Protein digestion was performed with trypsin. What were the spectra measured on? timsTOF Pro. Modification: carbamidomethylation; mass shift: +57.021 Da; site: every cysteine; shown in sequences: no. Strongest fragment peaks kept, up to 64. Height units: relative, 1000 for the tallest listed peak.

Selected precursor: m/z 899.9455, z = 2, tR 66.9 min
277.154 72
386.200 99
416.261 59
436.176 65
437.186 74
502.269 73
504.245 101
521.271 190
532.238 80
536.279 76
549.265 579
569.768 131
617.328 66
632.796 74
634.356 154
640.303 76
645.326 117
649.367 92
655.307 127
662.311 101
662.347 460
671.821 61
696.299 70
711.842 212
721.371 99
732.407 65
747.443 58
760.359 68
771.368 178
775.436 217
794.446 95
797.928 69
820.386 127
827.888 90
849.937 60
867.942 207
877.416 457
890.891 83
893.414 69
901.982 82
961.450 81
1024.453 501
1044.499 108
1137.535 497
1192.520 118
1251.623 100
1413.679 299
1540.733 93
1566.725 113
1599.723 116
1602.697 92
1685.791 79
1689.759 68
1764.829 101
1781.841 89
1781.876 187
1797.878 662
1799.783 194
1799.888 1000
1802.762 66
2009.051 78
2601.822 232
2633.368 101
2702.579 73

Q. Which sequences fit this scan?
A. ISGQYLIM(+15.99)GADSMQIR - 99%

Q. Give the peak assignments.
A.
386.200 b4
416.261 y3
521.271 a5
532.238 b5-NH3
549.265 b5
634.356 a6
645.326 b6-NH3
662.347 b6
771.368 y13^2
775.436 b7
820.386 y7
867.942 parent-CH4SO^2
877.416 y8
1024.453 y9
1137.535 y10
1413.679 y12
1685.791 y15